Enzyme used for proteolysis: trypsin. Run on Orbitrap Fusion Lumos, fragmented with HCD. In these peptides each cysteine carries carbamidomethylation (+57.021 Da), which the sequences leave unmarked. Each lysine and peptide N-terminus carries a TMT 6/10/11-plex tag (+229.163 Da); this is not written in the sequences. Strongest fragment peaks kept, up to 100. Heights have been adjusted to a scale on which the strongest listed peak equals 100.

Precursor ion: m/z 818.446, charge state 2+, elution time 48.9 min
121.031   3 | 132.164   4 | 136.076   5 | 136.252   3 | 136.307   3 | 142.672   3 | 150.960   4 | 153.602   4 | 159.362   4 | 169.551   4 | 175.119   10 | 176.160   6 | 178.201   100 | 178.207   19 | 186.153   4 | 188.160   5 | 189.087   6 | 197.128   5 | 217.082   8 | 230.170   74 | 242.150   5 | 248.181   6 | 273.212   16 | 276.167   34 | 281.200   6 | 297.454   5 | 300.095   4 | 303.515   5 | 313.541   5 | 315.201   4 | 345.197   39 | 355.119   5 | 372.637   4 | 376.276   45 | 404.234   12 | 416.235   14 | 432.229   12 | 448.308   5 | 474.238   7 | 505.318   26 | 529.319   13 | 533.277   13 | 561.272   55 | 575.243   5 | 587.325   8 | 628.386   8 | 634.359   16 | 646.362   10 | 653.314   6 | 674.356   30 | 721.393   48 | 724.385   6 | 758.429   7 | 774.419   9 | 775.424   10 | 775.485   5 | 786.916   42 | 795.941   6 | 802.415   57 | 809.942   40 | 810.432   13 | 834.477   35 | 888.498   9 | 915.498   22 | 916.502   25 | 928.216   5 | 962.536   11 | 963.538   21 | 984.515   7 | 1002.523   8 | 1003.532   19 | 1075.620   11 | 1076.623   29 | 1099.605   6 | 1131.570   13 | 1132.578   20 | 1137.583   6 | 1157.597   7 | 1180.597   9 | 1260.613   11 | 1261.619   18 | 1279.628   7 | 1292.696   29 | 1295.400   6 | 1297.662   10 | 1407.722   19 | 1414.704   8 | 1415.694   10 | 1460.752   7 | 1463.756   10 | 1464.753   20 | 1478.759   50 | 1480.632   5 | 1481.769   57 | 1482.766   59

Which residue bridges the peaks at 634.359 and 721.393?
It works out to 87.034, which fits serine (S) (residue mass 87.032).

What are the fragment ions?
230.170: whole tag | 345.197: b1 | 376.276: y1 | 404.234: a2 | 432.229: b2 | 505.318: y2 | 533.277: a3 | 561.272: b3 | 634.359: y3 | 646.362: a4 | 674.356: b4 | 721.393: y4 | 774.419: a5 | 802.415: b5 | 834.477: y5 | 915.498: b6 | 962.536: y6 | 984.515: b7-18 | 1002.523: b7 | 1075.620: y7 | 1131.570: b8 | 1260.613: b9

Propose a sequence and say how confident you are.
DSELQLSEEK 99%

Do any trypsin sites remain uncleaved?
No, none.

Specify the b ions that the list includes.
b1, b2, b3, b4, b5, b6, b7, b8 and b9.